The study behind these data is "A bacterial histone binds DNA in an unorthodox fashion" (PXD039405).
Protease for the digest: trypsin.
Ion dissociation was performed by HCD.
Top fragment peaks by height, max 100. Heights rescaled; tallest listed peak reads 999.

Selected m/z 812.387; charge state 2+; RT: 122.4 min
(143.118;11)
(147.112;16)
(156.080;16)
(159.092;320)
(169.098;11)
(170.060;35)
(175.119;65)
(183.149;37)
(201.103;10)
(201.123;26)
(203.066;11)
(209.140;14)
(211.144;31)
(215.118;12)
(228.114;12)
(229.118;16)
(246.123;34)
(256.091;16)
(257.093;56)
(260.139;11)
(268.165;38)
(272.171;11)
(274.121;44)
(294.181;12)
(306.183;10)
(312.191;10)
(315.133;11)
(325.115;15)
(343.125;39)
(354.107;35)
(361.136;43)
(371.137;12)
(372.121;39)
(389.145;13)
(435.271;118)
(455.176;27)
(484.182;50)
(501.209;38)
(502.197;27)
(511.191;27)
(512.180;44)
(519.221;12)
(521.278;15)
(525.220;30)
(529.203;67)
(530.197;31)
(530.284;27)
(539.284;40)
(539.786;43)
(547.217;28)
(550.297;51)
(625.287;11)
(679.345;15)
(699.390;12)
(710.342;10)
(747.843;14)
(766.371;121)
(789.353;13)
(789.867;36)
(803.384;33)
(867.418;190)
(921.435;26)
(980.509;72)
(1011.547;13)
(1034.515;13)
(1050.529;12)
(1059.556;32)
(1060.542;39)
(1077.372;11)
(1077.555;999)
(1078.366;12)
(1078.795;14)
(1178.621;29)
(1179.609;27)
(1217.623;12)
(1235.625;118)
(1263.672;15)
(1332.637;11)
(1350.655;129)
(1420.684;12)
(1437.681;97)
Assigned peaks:
175.119 → y1 +R
435.271 → y3 +FL
550.297 → y4 +D
679.345 → y5 +E
766.371 → y6 +S
867.418 → y7 +T
980.509 → y8 +L
1077.555 → y9 +P
539.284 → y9++
1178.621 → y10 +T
1235.625 → y11 +G
1350.655 → y12 +D
1437.681 → y13 +S
274.121 → b2 +WS
389.145 → b3 +D
547.217 → b5 +GT
1059.556 → y9-H2O
1060.542 → y9-NH3
530.284 → y9-H2O++
1217.623 → y11-H2O
1332.637 → y12-H2O
1420.684 → y13-NH3
710.342 → y13-H2O++
371.137 → b3-H2O
529.203 → b5-H2O
246.123 → a2
519.221 → a5
803.384 → precursor-H2O++
183.149 → int. PL-CO
203.066 → int. SD
211.144 → int. PL
294.181 → int. TPL-H2O
312.191 → int. TPL
361.136 → int. SDGT
159.092 → immonium W
539.786 → y9++ 13C
Proposed peptide: WSDGTPLTSEDFLR, confident
Modified residues: none | Share of listed intensity explained: 75% | Backbone bonds with an ion: 12 of 13 | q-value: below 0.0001 | Protein: Peptide ABC transporter (B9G79_09225, A0A1Z3N8J5) | Residues: 89-102 | Precursor neutral mass: 1622.759 Da | Order not shown by the fragments: F12-L13